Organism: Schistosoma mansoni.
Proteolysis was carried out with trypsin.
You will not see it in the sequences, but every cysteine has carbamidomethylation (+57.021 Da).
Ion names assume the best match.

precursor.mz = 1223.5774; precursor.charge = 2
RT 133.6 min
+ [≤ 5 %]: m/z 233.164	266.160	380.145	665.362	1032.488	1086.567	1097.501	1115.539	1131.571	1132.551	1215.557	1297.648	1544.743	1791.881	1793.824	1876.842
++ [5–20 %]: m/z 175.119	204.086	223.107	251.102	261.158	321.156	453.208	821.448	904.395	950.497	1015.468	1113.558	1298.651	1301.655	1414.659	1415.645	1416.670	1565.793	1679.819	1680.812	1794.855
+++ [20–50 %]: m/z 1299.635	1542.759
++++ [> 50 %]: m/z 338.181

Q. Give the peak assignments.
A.
* 175.12 = y1
* 338.18 = y2
* 453.21 = y3
* 665.36 = y5
* 821.45 = y7
* 950.50 = y8
* 1113.56 = y9
* 1299.64 = y10
* 1414.66 = y11
* 1542.76 = y12
* 1679.82 = y13
* 261.16 = b2
* 904.40 = b7
* 1032.49 = b8
* 321.16 = y2-NH3
* 1015.47 = b8-NH3
* 233.16 = a2
* 266.16 = internal HK
* 1680.81 = y13 isotope

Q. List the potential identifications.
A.
1. LFNDYNHKDWYEGVVIDYR (confidence 0.99)